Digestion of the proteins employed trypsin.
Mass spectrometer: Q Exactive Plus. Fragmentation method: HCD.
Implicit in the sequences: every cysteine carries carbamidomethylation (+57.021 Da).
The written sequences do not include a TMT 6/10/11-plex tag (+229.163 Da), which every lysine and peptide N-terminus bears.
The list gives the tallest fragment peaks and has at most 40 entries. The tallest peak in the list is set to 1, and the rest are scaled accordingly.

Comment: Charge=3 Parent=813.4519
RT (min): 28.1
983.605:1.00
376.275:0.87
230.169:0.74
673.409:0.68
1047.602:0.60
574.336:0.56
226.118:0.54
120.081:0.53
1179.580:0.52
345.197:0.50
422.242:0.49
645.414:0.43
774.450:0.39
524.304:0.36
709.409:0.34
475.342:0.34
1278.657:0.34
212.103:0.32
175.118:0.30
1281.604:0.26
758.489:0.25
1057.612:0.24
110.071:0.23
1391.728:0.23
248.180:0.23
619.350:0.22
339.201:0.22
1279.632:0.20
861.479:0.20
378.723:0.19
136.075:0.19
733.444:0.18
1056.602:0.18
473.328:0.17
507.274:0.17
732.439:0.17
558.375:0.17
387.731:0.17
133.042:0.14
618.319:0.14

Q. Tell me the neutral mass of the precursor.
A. Result 2437.334 Da; calc: (m/z − 1.00728) × 3.

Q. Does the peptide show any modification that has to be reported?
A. Yes. Modification list: oxidation on M17.

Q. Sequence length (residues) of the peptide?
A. A total of 19 residues.

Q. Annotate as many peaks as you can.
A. 376.275 y1; 475.342 y2; 709.409 y4; 1047.602 y7; 524.304 y7++; 574.336 b4; 673.409 b5; 774.450 b6; 861.479 b7; 1179.580 b10; 1278.657 b11; 1391.728 b12; 558.375 y3-CH4SO; 758.489 y5-CH4SO; 983.605 y7-CH4SO; 645.414 a5; 339.201 LPQ internal; 133.042 C(cam) immonium; 230.169 intact tag

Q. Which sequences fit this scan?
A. TSGVVTSCTGVLPQLSM(+15.99)VK
Estimated probability: 0.99

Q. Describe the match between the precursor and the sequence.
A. The computed m/z is 813.4515; the error is therefore +0.5 ppm.

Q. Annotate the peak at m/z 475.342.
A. The peak at m/z 475.342 belongs to y2, i.e. the last 2 residues (VK), charge 1+.